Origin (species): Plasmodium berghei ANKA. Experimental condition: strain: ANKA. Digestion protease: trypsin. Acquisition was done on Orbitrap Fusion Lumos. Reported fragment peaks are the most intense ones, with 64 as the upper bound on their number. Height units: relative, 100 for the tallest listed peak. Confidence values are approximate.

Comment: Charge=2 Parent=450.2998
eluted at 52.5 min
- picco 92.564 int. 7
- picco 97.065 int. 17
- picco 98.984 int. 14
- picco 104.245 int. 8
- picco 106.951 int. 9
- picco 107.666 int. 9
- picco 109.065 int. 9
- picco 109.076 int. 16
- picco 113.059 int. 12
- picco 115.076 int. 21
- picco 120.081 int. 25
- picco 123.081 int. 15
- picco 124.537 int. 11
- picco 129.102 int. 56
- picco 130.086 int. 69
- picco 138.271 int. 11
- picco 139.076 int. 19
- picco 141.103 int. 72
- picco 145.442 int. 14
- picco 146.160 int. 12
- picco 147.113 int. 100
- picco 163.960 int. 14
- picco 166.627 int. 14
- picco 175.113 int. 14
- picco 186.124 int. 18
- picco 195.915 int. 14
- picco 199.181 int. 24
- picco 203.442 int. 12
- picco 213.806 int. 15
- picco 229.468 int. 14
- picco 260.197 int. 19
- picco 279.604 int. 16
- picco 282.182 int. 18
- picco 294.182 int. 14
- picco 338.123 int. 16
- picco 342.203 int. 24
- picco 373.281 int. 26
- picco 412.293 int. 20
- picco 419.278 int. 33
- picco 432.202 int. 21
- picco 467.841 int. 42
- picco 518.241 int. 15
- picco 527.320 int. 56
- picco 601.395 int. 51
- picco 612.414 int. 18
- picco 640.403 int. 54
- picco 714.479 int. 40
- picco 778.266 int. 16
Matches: {"GKIDLLLK": "confident"}
Modifications: none | Chemical formula: C42H78N10O11 | Theoretical neutral mass: 898.5852 Da | Precursor mass error: -0.1 ppm | Bond coverage: 5 of 7
Peaks accounted for:
- picco 92.564 int. 7 "unassigned"
- picco 97.065 int. 17 "unassigned"
- picco 98.984 int. 14 "unassigned"
- picco 104.245 int. 8 "unassigned"
- picco 106.951 int. 9 "unassigned"
- picco 107.666 int. 9 "unassigned"
- picco 109.065 int. 9 "unassigned"
- picco 109.076 int. 16 "unassigned"
- picco 113.059 int. 12 "unassigned"
- picco 115.076 int. 21 "unassigned"
- picco 120.081 int. 25 "unassigned"
- picco 123.081 int. 15 "unassigned"
- picco 124.537 int. 11 "unassigned"
- picco 129.102 int. 56 "y1-H2O"
- picco 130.086 int. 69 "y1-NH3"
- picco 138.271 int. 11 "unassigned"
- picco 139.076 int. 19 "unassigned"
- picco 141.103 int. 72 "unassigned"
- picco 145.442 int. 14 "unassigned"
- picco 146.160 int. 12 "unassigned"
- picco 147.113 int. 100 "y1"
- picco 163.960 int. 14 "unassigned"
- picco 166.627 int. 14 "unassigned"
- picco 175.113 int. 14 "unassigned"
- picco 186.124 int. 18 "b2"
- picco 195.915 int. 14 "unassigned"
- picco 199.181 int. 24 "unassigned"
- picco 203.442 int. 12 "unassigned"
- picco 213.806 int. 15 "unassigned"
- picco 229.468 int. 14 "unassigned"
- picco 260.197 int. 19 "y2"
- picco 279.604 int. 16 "unassigned"
- picco 282.182 int. 18 "b3-NH3"
- picco 294.182 int. 14 "unassigned"
- picco 338.123 int. 16 "unassigned"
- picco 342.203 int. 24 "internal IDL"
- picco 373.281 int. 26 "y3"
- picco 412.293 int. 20 "unassigned"
- picco 419.278 int. 33 "unassigned"
- picco 432.202 int. 21 "unassigned"
- picco 467.841 int. 42 "unassigned"
- picco 518.241 int. 15 "unassigned"
- picco 527.320 int. 56 "b5"
- picco 601.395 int. 51 "y5"
- picco 612.414 int. 18 "unassigned"
- picco 640.403 int. 54 "b6"
- picco 714.479 int. 40 "y6"
- picco 778.266 int. 16 "unassigned"